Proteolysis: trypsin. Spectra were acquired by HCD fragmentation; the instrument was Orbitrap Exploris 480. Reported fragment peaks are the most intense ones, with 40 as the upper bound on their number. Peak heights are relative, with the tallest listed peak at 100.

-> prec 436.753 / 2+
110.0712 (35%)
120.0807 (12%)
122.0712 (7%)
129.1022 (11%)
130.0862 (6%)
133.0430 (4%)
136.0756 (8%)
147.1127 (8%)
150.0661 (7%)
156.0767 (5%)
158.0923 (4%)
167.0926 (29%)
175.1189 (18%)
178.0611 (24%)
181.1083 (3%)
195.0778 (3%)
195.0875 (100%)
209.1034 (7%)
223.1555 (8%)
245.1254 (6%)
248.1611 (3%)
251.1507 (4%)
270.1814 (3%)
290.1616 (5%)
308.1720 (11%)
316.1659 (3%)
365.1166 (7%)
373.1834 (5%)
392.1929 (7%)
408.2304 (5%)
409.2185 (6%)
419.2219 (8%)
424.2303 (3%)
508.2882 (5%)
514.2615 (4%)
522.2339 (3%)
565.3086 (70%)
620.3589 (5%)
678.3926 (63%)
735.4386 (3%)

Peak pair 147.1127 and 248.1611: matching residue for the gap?
The step is 101.0484; threonine (T) has residue mass 101.0477 and matches it.

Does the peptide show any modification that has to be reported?
Nope.

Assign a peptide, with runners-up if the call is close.
HAVIGFTK - very high, 99%

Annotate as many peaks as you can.
110.0712 → immonium H
120.0807 → immonium F
129.1022 → y1-H2O
130.0862 → y1-NH3
147.1127 → y1
181.1083 → a2
209.1034 → b2
248.1611 → y2
290.1616 → b3-H2O
308.1720 → b3
735.4386 → y7
Probably co-isolated: GHIGVFSR (2+), giving y1 175.1189, b2 195.0875, y3 409.2185, y4 508.2882, y5 565.3086, y6 678.3926